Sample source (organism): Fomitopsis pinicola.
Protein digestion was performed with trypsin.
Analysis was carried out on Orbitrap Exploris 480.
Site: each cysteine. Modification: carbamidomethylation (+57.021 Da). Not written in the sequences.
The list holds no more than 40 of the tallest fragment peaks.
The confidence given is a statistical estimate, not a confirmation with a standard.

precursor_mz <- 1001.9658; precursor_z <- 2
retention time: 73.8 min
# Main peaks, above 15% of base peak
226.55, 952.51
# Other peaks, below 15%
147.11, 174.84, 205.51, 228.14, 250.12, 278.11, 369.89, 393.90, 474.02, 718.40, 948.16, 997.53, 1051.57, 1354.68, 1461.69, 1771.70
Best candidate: NYNEENSTVSFTLEDLK [fairly high]
PTMs: none
Elemental formula: C86H131N21O34
Calculated monoisotopic mass: 2001.9167 Da
Precursor error: +0.2 ppm
Cleavages seen: 5 of 16
Protein: Metalloprotease (FOMPIDRAFT_159018, S8FVW8)
Location: 260-276
Order taken from the database: N1-Y2, N3-T8, S10-F11, T12-L16
Peaks accounted for: 952.51: y8 | 250.12: a2 | 278.11: b2 | 1051.57: y9 | 718.40: y6 | 147.11: y1